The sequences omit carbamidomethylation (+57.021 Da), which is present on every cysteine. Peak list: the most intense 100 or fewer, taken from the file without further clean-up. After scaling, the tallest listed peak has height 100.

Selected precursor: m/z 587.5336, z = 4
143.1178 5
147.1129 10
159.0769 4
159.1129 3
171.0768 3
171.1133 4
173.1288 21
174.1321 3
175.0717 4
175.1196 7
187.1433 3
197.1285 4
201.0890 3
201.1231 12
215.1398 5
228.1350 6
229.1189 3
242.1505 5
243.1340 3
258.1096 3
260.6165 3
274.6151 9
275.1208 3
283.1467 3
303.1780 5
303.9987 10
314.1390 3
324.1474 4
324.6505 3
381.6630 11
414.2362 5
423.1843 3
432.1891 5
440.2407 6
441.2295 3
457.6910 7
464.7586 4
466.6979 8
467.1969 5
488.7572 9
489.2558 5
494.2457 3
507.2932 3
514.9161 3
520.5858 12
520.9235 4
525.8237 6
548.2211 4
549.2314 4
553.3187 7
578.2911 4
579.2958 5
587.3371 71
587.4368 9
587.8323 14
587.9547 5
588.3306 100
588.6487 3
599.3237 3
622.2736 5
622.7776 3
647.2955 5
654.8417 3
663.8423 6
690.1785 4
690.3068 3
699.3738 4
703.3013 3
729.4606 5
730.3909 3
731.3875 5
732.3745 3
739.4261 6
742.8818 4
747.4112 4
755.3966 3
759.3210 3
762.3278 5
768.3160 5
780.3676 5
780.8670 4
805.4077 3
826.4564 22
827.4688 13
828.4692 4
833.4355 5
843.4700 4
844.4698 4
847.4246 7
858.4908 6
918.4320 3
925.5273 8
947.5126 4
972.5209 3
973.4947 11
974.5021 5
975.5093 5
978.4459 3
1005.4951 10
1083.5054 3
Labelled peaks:
m/z 175.1196: y1
m/z 303.1780: y2
m/z 440.2407: y3
m/z 553.3187: y4
m/z 739.4261: y6
m/z 826.4564: y7
m/z 925.5273: y8
m/z 599.3237: y11^2+
m/z 663.8423: y12^2+
m/z 699.3738: y13^2+
m/z 742.8818: y14^2+
m/z 548.2211: b5
m/z 274.6151: b5^2+
m/z 647.2955: b6
m/z 324.1474: b6^2+
m/z 762.3278: b7
m/z 381.6630: b7^2+
m/z 432.1891: b8^2+
m/z 654.8417: y12-H2O^2+
m/z 314.1390: b3-H2O
m/z 201.0890: b4-H2O^2+
m/z 423.1843: b8-H2O^2+
m/z 466.6979: b9-H2O^2+
m/z 703.3013: b14-NH3^2+
m/z 324.6505: b6^2+ iso1
m/z 467.1969: b9-H2O^2+ iso1
Proposed sequence: HGHSEVDTSAESNAVSSVLHQR
ID confidence: 99%
Mods: none | Calculated monoisotopic mass: 2346.0949 Da | Error: +4.4 ppm | Protein: Biorientation of chromosomes in cell division 1 like 1 (BOD1L1, A0AAA9T5M5) | Residues: 1469-1490 | Order not fixed by the main ion series: H1-E5, S12-A14, S17-V18

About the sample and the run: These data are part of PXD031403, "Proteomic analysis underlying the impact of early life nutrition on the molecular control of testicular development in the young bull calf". organism=Bos taurus. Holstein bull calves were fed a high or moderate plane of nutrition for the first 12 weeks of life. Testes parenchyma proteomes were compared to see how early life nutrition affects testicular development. Sample conditions: material: testes parenchyma. Cleaved with trypsin. Peptides were fragmented with HCD and the spectra were recorded on Q Exactive.